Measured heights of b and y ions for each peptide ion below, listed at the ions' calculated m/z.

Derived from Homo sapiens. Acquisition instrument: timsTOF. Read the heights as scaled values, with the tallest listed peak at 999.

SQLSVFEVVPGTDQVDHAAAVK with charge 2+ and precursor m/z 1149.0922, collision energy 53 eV
416.214=799 <b4>
515.282=552 <b5>
596.352=858 <y6>
662.351=364 <b6>
791.393=658 <b7>
890.462=588 <b8>
938.505=999 <y9>
989.530=646 <b9>
1053.532=705 <y10>
1308.654=364 <y13>
1407.723=411 <y14>

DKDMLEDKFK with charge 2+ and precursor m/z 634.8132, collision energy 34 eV
244.129=471 <b2>
294.181=703 <y2>
359.156=999 <b3>
422.276=647 <y3>
537.303=443 <y4>
666.346=408 <y5>
732.323=478 <b6>
779.430=464 <y6>
910.470=267 <y7>
975.445=668 <b8>
1025.497=626 <y8>
1122.514=148 <b9>

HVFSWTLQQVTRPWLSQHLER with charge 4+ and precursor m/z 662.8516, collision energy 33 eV
237.135=459 <b2>
304.162=533 <y2>
384.203=513 <b3>
417.246=391 <y3>
471.235=864 <b4>
554.305=857 <y4>
583.309=500 <y9++>
711.884=999 <y11++>
758.362=277 <b6>
761.418=506 <y12++>
769.395=500 <y6>
825.447=520 <y13++>
871.446=628 <b7>
889.476=554 <y14++>
940.502=391 <b15++>
946.018=547 <y15++>
996.542=688 <y16++>
1133.098=560 <y18++>

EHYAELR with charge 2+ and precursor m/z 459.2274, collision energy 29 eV
267.109=95 <b2>
288.203=240 <y2>
417.246=161 <y3>
430.172=300 <b3>
488.283=337 <y4>
501.209=142 <b4>
630.252=113 <b5>
651.346=999 <y5>
788.405=529 <y6>

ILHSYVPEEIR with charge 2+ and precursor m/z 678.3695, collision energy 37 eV
288.203=606 <y2>
364.234=856 <b3>
451.266=523 <b4>
614.330=547 <b5>
643.341=262 <y5>
713.398=999 <b6>
742.409=500 <y6>
905.473=987 <y7>
992.505=107 <y8>
1129.564=107 <y9>

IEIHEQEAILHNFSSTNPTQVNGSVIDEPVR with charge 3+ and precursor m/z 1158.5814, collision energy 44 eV
356.218=755 <b3>
371.240=521 <y3>
493.277=797 <b4>
500.283=489 <y4>
615.310=872 <y5>
622.320=893 <b5>
657.346=723 <b11++>
728.394=414 <y6>
831.418=733 <b14++>
950.458=223 <b8>
971.516=648 <y9>
982.479=999 <b17++>
1081.529=957 <b19++>
1145.559=723 <b20++>
1176.626=531 <b10>
1195.093=839 <b21++>
1427.728=404 <b12>

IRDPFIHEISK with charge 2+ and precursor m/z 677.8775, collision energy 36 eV
234.145=931 <y2>
270.192=719 <b2>
385.219=999 <b3>
476.271=62 <y4>
482.272=424 <b4>
613.330=342 <y5>
629.341=890 <b5>
726.414=424 <y6>
742.425=876 <b6>
879.484=205 <b7>
970.536=472 <y8>
1008.526=609 <b8>
1085.563=540 <y9>
1121.610=390 <b9>

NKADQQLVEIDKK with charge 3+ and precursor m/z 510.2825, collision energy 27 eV
275.208=377 <y2>
343.167=386 <b6++>
390.235=356 <y3>
399.709=454 <b7++>
429.209=107 <b4>
449.243=587 <b8++>
503.319=300 <y4>
557.268=283 <b5>
608.333=249 <y10++>
632.361=652 <y5>
643.851=622 <y11++>
685.326=999 <b6>
691.867=253 <b12++>
707.899=596 <y12++>
731.430=326 <y6>
798.410=403 <b7>
844.514=180 <y7>
897.479=382 <b8>
972.572=236 <y8>
1026.521=184 <b9>

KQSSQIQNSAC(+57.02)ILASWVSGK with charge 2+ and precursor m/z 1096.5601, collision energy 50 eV
291.166=972 <y3>
390.235=613 <y4>
559.283=426 <b5>
663.346=893 <y6>
672.367=999 <b6>
734.383=986 <y7>

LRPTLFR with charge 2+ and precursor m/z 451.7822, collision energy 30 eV
270.192=280 <b2>
322.187=267 <y2>
367.245=255 <b3>
468.293=251 <b4>
536.319=185 <y4>
581.377=498 <b5>
633.372=999 <y5>
728.445=164 <b6>